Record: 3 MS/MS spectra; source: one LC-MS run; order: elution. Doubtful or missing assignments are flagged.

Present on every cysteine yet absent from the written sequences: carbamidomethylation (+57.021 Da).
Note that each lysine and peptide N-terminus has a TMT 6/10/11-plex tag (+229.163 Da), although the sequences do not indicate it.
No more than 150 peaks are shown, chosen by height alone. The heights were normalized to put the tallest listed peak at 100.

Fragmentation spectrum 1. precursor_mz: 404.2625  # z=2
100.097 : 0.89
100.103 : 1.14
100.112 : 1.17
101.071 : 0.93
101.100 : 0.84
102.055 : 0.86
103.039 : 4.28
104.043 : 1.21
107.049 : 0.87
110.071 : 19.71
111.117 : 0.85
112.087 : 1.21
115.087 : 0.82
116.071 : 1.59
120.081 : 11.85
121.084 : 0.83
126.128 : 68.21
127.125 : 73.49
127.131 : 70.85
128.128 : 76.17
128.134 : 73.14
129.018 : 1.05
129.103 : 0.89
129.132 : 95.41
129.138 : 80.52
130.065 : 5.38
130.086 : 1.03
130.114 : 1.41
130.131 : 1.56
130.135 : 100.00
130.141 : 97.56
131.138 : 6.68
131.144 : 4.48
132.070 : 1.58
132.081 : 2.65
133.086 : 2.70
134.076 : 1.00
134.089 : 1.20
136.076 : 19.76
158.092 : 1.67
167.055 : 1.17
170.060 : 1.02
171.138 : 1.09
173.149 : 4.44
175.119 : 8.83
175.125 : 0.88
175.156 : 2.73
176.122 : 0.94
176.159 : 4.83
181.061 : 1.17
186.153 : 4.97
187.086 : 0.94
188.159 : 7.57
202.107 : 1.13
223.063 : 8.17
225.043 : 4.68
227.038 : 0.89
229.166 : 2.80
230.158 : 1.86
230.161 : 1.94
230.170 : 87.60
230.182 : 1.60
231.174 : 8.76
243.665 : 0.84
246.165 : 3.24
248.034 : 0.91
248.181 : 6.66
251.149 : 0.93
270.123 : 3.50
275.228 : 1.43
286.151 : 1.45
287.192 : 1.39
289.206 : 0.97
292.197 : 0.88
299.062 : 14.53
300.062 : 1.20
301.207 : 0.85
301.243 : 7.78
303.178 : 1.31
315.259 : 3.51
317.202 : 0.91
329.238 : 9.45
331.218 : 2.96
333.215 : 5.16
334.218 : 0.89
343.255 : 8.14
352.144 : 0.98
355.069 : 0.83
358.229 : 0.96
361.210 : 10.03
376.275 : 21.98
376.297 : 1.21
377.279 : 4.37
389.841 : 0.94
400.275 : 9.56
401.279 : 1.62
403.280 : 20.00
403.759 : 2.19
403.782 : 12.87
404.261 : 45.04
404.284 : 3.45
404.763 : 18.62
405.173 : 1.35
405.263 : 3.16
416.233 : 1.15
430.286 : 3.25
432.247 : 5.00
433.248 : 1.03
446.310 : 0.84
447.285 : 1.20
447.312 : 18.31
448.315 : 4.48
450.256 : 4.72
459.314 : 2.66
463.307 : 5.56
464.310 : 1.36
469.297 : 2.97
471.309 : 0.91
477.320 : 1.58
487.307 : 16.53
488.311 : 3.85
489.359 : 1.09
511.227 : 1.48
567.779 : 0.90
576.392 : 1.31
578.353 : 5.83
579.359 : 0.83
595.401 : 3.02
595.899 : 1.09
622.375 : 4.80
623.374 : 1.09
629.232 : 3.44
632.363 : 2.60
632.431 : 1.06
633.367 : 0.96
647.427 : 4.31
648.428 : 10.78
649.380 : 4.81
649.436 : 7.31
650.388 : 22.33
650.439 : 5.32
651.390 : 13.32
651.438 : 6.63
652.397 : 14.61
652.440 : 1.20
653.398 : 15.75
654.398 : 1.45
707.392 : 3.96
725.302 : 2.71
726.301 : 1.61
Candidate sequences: no confident match
Measured neutral mass: 806.510 Da

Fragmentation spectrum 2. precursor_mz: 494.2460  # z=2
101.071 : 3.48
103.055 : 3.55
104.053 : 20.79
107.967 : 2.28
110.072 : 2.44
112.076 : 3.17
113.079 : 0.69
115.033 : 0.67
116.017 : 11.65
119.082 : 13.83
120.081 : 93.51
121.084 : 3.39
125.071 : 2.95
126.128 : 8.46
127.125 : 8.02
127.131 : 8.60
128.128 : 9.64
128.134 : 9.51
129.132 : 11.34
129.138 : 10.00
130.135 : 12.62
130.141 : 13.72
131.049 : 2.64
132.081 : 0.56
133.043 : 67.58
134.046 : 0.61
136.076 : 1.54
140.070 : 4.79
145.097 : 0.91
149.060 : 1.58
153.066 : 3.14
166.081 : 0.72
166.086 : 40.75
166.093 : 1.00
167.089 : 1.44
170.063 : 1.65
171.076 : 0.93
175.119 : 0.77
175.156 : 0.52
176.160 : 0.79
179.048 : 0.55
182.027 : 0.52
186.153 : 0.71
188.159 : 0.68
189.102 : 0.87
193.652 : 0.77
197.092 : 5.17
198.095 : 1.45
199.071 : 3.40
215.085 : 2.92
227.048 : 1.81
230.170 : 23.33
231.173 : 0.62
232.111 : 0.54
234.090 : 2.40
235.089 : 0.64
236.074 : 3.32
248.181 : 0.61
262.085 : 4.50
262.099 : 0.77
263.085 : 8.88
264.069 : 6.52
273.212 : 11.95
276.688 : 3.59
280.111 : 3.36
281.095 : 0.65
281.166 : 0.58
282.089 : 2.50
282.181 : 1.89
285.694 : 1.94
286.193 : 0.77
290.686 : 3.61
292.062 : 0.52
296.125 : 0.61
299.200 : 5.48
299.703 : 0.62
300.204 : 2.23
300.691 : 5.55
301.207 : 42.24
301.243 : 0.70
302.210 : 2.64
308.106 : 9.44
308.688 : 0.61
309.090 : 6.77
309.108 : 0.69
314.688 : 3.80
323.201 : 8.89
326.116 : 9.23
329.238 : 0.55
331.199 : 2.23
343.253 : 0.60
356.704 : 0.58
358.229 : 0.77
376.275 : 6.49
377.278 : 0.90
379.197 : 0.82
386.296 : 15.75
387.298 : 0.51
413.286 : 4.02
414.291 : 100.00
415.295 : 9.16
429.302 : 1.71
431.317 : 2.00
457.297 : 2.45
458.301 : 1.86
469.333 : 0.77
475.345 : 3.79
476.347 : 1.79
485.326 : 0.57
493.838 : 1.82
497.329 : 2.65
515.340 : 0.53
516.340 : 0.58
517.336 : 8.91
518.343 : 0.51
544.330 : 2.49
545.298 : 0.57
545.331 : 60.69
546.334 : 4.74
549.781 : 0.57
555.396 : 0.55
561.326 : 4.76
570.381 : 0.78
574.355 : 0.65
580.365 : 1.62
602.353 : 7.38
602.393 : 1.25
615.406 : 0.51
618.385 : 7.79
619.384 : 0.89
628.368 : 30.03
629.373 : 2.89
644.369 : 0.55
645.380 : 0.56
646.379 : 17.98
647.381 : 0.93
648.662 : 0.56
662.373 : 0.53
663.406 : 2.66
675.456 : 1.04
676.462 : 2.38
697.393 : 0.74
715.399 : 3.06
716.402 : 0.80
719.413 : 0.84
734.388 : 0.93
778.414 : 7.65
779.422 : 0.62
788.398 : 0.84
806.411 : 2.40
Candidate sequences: unknown
Measured neutral mass: 986.477 Da

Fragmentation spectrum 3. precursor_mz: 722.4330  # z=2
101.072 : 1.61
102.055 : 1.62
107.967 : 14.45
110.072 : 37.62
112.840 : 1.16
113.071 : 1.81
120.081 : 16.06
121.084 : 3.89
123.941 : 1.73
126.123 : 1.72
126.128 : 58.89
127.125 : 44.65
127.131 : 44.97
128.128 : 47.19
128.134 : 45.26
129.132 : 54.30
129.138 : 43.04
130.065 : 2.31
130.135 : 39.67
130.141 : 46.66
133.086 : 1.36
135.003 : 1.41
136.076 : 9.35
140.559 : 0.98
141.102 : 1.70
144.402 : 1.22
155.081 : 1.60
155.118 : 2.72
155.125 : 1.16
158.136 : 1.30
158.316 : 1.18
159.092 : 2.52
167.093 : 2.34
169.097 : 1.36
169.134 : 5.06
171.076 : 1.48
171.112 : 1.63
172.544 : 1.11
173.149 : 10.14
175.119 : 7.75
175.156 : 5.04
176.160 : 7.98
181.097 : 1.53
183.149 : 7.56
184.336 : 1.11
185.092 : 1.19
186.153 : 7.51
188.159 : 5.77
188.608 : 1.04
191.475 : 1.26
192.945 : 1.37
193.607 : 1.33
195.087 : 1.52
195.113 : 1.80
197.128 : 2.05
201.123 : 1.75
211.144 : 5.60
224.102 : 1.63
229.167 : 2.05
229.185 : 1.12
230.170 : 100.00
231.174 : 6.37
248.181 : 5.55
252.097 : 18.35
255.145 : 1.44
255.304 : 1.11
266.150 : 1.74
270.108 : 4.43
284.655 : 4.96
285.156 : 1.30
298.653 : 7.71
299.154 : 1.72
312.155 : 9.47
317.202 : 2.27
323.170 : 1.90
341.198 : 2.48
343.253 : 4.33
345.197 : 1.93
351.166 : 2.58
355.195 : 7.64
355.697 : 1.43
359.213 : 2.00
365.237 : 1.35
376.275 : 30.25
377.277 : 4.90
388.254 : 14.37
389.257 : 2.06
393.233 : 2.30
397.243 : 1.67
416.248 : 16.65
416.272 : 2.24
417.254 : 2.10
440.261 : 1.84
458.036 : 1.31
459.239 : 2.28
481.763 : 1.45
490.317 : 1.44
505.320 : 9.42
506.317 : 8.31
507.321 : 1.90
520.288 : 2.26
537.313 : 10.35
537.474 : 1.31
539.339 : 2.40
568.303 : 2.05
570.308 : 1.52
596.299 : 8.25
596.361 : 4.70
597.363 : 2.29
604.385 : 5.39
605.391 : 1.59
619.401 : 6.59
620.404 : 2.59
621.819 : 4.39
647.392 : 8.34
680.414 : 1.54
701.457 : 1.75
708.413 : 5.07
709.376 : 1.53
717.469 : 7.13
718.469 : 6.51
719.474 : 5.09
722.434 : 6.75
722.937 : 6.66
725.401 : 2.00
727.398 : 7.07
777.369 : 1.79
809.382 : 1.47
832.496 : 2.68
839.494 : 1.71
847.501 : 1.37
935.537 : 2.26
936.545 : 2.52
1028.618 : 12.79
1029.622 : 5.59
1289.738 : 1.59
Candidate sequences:
- WPVDLVEK | 85%
Protein's organism: Homo sapiens; Measured neutral mass: 1442.851 Da
Assignments: 102.055 -> Imm-E, 126.123 -> reporter ion, 126.128 -> reporter ion, 127.125 -> reporter ion, 127.131 -> reporter ion, 128.128 -> reporter ion, 128.134 -> reporter ion, 129.132 -> reporter ion, 129.138 -> reporter ion, 130.135 -> reporter ion, 130.141 -> reporter ion, 159.092 -> Imm-W, 230.170 -> whole tag, 231.174 -> whole tag+i, 376.275 -> y1, 377.277 -> y1+i, 388.254 -> a1, 389.257 -> a1+i, 416.248 -> b1, 417.254 -> b1+i, 505.320 -> y2, 604.385 -> y3, 605.391 -> y3+i, 717.469 -> y4, 718.469 -> y4+i, 719.474 -> y4+2i, 722.434 -> p^2, 722.937 -> p^2+i, 727.398 -> b4, 832.496 -> y5, 1028.618 -> y7, 1029.622 -> y7+i

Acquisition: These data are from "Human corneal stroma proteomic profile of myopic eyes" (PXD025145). The specimen is from Homo sapiens. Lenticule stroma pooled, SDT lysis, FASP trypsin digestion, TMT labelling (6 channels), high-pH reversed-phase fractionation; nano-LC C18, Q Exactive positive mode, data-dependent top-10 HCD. Conditions of this sample: run type: fraction series; material: corneal stroma tissue (surgical lenticule); clinical group: myopia; tmt channels: low myopia (3 pools) and high myopia (3 pools); fraction: fraction 11. Digestion protease: trypsin. The instrument was Q Exactive, and the fragmentation method was HCD.